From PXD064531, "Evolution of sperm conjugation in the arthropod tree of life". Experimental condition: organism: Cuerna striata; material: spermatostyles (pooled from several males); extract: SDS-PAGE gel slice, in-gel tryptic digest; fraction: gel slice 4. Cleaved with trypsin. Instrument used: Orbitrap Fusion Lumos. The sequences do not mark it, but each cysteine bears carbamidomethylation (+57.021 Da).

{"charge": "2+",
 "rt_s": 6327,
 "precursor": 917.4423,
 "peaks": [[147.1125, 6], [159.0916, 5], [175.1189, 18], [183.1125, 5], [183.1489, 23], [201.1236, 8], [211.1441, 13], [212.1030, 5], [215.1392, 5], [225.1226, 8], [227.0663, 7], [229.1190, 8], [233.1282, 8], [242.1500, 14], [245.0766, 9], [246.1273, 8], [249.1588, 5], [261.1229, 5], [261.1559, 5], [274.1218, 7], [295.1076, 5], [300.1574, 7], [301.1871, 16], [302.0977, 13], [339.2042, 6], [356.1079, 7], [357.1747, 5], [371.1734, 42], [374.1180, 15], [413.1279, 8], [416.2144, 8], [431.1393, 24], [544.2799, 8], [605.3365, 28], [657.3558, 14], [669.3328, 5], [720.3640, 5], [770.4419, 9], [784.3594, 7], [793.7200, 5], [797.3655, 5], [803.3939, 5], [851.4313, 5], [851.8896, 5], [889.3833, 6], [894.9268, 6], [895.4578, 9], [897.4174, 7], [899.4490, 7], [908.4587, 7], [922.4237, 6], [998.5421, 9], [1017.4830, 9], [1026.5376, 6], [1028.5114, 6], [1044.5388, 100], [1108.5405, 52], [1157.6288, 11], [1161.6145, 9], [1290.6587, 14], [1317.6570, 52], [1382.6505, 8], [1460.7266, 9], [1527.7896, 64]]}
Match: (+42.01)-SDEGIEYDLIIQDGPK
ID confidence: 99%
Modifications: acetylation on the N-terminus
Molecular formula: C80H124N18O31
Explained intensity: 19%
Source protein: Coactosin-like protein (g.9782, A0A1B6FQA0)
Residues: 2-17
Neutral mass: 1832.870 Da
Stretches of unproven order: S1-D2, D8-L9, I11-Q12, G14-P15
Marked peaks: 431.1393 -> b4, 301.1871 -> y3, 374.1180 -> b3, 1290.6587 -> y11, 657.3558 -> y6, 1161.6145 -> y10, 998.5421 -> y9, 245.0766 -> b2, 770.4419 -> y7, 413.1279 -> b4-H2O, 416.2144 -> y4, 356.1079 -> b3-H2O, 227.0663 -> b2-H2O, 147.1125 -> y1